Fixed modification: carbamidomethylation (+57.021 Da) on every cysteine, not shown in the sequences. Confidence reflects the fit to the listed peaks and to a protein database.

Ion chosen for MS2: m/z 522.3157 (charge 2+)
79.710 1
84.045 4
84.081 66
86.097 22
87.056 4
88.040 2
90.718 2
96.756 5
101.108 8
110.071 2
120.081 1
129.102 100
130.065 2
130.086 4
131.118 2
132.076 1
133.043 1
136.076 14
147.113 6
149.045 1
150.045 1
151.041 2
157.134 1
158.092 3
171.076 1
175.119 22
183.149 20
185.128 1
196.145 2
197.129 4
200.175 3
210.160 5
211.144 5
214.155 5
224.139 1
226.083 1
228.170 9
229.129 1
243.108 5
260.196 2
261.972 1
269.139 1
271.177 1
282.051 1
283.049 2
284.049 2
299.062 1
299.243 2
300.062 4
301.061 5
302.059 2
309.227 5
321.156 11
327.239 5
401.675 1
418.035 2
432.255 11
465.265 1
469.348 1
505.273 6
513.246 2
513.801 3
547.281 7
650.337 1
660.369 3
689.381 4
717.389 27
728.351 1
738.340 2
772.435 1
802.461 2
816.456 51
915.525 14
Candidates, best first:
1) KVVGIDSVAR (prob. 0.99)
Mods: none | Backbone bonds with an ion: 7 of 9 | Precursor neutral mass: 1042.617 Da | Residues the ladder does not order: S7-A9
Matched peaks:
| m/z | ion |
|---|---|
| 175.119 | y1 |
| 432.255 | y4 |
| 547.281 | y5 |
| 660.369 | y6 |
| 717.389 | y7 |
| 816.456 | y8 |
| 915.525 | y9 |
| 228.170 | b2 |
| 327.239 | b3 |
| 158.092 | y1-NH3 |
| 229.129 | y2-NH3 |
| 210.160 | b2-H2O |
| 211.144 | b2-NH3 |
| 309.227 | b3-H2O |
| 101.108 | a1 |
| 200.175 | a2 |
| 299.243 | a3 |
| 513.801 | precursor-NH3(2+) |
| 84.081 | immonium K-NH3 |
| 86.097 | immonium L/I |
| 88.040 | immonium D |

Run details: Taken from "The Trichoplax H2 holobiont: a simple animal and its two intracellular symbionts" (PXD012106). The sample was taken from Trichoplax sp. H2. Sample conditions: material: whole animals. Peptides were produced with trypsin as the protease. Fragmentation was carried out by HCD, with Q Exactive as the instrument.